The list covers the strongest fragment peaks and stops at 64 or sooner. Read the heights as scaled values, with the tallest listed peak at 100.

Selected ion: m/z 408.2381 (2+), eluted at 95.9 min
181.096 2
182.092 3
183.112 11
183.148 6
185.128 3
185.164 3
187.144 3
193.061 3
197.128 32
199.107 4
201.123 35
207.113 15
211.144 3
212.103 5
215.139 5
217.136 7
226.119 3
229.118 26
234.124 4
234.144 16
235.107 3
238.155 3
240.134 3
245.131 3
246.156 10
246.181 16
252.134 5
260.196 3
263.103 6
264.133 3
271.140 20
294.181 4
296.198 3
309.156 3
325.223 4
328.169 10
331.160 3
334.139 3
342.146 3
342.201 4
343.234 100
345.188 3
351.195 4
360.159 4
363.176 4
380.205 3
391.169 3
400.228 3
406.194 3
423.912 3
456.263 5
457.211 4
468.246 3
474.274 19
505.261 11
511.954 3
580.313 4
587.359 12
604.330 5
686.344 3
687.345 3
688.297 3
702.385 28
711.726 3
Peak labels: 246.181 -> y2 +VK; 343.234 -> y3 +P; 474.274 -> y4 +M; 587.359 -> y5 +I; 294.181 -> y5^2; 702.385 -> y6 +D; 229.118 -> b2 +ID; 342.201 -> b3 +I; 325.223 -> y3-H2O; 456.263 -> y4-H2O; 201.123 -> a2; 197.128 -> internal PV; 217.136 -> internal IM-CO; 245.131 -> internal IM; 328.169 -> internal MPV; 360.159 -> internal DIM; 457.211 -> internal DIMP
Peptide call: IDIMPVK 0.99
Modifications: none | Elemental formula: C37H66N8O10S | Error: -0.8 ppm | Share of listed intensity explained: 59% | Bond coverage: 5 of 6 | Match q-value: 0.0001 | Protein match: DsrM protein (dsrM, Q8KAB9) | Species: Chlorobaculum tepidum | Measured neutral mass: 814.462 Da | Residues the ladder does not order: V6-K7

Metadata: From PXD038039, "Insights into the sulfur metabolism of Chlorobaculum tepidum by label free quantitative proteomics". The sample material stems from Chlorobaculum tepidum TLS. Sample details: material: whole cell lysate; time: 20 hours post incubation. Enzyme used for proteolysis: trypsin. Precursor fragmentation: HCD.